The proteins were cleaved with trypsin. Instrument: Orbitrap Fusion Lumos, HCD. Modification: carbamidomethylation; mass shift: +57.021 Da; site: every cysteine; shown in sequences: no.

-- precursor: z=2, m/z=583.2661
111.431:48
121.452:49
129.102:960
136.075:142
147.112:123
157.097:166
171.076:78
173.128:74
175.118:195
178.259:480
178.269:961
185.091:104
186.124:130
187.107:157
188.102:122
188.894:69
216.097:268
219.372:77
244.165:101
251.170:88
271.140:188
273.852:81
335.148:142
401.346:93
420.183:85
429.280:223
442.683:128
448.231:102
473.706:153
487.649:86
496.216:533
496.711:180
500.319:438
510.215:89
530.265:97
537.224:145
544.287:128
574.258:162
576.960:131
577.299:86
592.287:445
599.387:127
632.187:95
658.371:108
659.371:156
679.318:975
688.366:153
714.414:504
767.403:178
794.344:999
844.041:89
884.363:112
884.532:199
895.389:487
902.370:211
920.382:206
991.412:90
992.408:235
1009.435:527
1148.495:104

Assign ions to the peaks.
y1	175.118
y2	335.148
y3	448.231
y5	592.287
y6	679.318
y7	794.344
y8	895.389
y9	1009.435
b2	157.097
b3	271.140
b10	991.412
y9-NH3	992.408
y9-H2O++	496.216
y9-NH3++	496.711
a2	129.102
p-H2O++	574.258
internal-NT-CO	188.102
internal-NT	216.097

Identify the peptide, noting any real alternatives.
GVNTDSGSICR, near certain